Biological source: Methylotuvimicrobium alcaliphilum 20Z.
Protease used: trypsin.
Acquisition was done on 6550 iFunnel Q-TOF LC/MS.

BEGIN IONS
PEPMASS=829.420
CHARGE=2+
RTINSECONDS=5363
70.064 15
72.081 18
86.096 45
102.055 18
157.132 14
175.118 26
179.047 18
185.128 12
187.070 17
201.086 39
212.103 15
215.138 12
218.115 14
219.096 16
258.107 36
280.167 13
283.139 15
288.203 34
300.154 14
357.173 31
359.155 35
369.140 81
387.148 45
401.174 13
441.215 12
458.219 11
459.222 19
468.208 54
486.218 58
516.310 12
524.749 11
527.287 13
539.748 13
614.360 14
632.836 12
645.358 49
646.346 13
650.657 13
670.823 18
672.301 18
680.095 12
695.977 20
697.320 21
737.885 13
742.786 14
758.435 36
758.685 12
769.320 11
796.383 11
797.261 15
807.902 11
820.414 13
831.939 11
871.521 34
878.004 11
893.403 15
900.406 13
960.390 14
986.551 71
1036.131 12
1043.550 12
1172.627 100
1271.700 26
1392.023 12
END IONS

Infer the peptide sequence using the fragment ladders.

Precursor record: m/z 829.420 | charge 2+ | neutral mass 1656.825 Da.

y series, read from the C-terminus, beginning at water plus a proton (19.018):
y1 175.118: +156.100 = R
y2 288.203: +113.085 = L/I
y4 516.310: +228.107 = a gap that fits D + L/I, or E + V, or M + P (order open)
y5 645.358: +129.048 = E
y6 758.435: +113.077 = L/I
y7 871.521: +113.086 = L/I
y8 986.551: +115.030 = D
y9 1172.627: +186.076 = W
y10 1271.700: +99.073 = V
End of the y ladder to MH+: 386.13 = a gap (residues unknown)

b ions in order from the N-terminus, measured from a proton (1.007):
b? 187.070: +186.063 = a gap that fits W, or A + D, or E + G (order open)
b? 258.107: +71.037 = A
b? 387.148: +129.041 = E
b? 486.218: +99.070 = V
b? 672.301: +186.083 = W
b? 900.406: +228.105 = a gap that fits D + L/I, or E + V, or M + P, or N + N (order open)

That gives [gap 186.063]AEVWDLLE[gap 228.107]LR; these steps do not settle the rest. I and L are not distinguished.

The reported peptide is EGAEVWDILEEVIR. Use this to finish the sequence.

186.063 Da is EG, whose residues add up to 186.064.
228.107 Da is EV, whose residues add up to 228.111.
Peptide mass: 1656.836 Da (calculated).

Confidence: confident
Annotated peaks:
* 175.118 = y1
* 288.203 = y2
* 516.310 = y4
* 645.358 = y5
* 758.435 = y6
* 871.521 = y7
* 986.551 = y8
* 1172.627 = y9
* 1271.700 = y10
* 187.070 = b2
* 258.107 = b3
* 387.148 = b4
* 486.218 = b5
* 672.301 = b6
* 900.406 = b8
* 369.140 = b4-H2O
* 468.208 = b5-H2O
* 769.320 = b7-H2O
* 102.055 = a1
* 359.155 = a4
* 820.414 = parent-H2O^2+
* 201.086 = AE internal
* 300.154 = AEV internal
* 357.173 = GAEV internal
* 72.081 = imm V
* 86.096 = imm L/I